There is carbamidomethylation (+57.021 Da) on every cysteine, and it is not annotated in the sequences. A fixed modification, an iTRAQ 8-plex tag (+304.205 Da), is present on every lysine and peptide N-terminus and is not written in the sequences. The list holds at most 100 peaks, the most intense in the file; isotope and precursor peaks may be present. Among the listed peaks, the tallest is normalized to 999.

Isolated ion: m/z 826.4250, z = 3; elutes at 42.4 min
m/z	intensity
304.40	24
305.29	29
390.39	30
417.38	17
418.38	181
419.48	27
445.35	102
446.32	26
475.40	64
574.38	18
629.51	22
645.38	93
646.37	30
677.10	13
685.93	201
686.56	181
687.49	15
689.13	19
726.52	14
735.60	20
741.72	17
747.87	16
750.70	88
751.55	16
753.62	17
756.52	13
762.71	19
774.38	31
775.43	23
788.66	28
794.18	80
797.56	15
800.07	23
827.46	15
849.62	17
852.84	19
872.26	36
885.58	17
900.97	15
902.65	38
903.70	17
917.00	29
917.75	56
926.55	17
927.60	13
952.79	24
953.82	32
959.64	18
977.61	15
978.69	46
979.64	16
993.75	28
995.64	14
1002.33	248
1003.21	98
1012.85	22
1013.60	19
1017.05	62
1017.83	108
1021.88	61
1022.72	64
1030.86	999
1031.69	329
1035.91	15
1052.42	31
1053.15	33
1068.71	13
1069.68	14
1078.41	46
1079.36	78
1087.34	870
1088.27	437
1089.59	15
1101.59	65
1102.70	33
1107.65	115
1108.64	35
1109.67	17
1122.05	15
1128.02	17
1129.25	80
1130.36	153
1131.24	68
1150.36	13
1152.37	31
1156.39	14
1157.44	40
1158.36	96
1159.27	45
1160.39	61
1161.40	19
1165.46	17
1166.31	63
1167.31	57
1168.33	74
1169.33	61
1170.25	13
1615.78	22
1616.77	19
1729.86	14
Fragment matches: 1030.86 y18^2; 1002.33 y17^2; 685.93 y12^2; 418.38 b1; 1107.65 b7; 445.35 y4; 645.38 y6; 750.70 y13^2; 1101.59 y10; 475.40 b2; 1017.05 b15^2; 978.69 b6; 902.65 y8; 872.26 y15^2; 1108.64 b7 M+1; 1102.70 y10 M+1; 953.82 y16^2; 774.38 y7; 1152.37 b18^2; 646.37 y6 M+1; 390.39 a1; 917.00 b13^2; 788.66 b11^2; 419.48 b1 M+1; 446.32 y4 M+1; 952.79 b14^2; 629.51 y11^2; 735.60 b4; 903.70 y8 M+1; 979.64 b6 M+1
Top hit: LGPYNEELRAQQEAEAAQR [0.99]
Modifications: only the fixed ones
Chemical formula: C98[13C]7H169N32[15N]O36
Theoretical neutral mass: 2476.2613 Da
Error: -3.3 ppm
Observed mass: 2476.253 Da

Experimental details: The sample derives from Rattus rattus. The sample: material: INS-1E insulinoma cells; strain: INS-1E. The proteins had been digested by trypsin. Peptides were fragmented with CID and the spectra were recorded on LTQ Orbitrap Velos. Low-resolution MS/MS; allow 0.5 m/z on fragment masses.